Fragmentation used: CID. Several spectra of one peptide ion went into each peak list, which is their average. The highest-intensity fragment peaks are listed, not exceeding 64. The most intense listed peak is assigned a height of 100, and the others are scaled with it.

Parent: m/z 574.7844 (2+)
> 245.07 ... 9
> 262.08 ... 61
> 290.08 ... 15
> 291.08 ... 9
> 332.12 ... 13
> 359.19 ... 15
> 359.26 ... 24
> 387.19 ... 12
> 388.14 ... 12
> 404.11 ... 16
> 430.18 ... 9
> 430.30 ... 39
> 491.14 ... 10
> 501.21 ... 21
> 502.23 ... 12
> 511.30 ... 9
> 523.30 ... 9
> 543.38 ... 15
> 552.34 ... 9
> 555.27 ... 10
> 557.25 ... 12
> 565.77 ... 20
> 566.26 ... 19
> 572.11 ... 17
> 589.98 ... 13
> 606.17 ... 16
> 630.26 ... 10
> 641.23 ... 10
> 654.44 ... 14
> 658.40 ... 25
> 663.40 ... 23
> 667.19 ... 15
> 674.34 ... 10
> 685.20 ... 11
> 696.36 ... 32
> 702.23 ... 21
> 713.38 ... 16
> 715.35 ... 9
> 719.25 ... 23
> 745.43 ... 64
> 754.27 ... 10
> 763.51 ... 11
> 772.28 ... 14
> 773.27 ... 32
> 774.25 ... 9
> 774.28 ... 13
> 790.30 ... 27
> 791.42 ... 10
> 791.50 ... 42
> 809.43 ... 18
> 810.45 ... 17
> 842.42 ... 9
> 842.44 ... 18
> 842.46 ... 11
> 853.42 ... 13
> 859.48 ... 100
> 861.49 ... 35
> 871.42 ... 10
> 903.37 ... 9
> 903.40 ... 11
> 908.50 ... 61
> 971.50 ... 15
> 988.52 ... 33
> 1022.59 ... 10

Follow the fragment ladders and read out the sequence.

Converting the precursor at m/z 574.7844 (2+) to neutral mass gives 1147.554 Da.

Starting from water plus a proton (19.018), the y series reads from the C-terminus:
y? 359.26: +340.24 = a gap, left open
y? 430.30: +71.04 = A
y? 543.38: +113.08 = L/I
y? 658.40: +115.02 = D
y? 745.43: +87.03 = S
y? 859.48: +114.05 = N
y? 988.52: +129.04 = E
Interval from the last y ion to the full peptide (MH+): 160.04 = a gap that may be C + G (this step gives no order)

Take a proton (1.007) as the start and read the b series from the N-terminus:
b2 290.08: +289.07 = a gap that may be C + W (this step gives no order)
b3 404.11: +114.03 = N
b4 491.14: +87.03 = S
b5 606.17: +115.03 = D
b6 719.25: +113.08 = L/I
b7 790.30: +71.05 = A
b8 903.37: +113.07 = L/I
How far from the last b ion to MH+ minus water? 227.18 = a gap that may be K + V (this step gives no order)

That gives {160.04}ENSDLAL{227.18}; these steps do not settle the rest. Any L could be I.

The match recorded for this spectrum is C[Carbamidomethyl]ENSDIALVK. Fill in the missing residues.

C[Carbamidomethyl] accounts for the 160.04 gap (calc. 160.031).
VK accounts for the 227.18 gap (calc. 227.163).
Total: 1147.554 Da calculated, 1147.554 Da from the precursor.

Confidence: 0.99
Peak labels: {"y8": 859.48, "y7": 745.43, "a2": 262.08, "y4": 430.30, "y9": 988.52, "b7-NH3": 773.27, "b7": 790.30, "y6": 658.40, "y3": 359.26, "b6": 719.25, "b6-NH3": 702.23, "prec-H2O++": 565.77, "prec-NH3++": 566.26, "b5": 606.17, "b3": 404.11, "y9-NH3": 971.50, "b2": 290.08, "y5": 543.38, "b7-H2O": 772.28, "y8-NH3": 842.46, "b4": 491.14, "internal NSDI": 430.18, "b8": 903.37}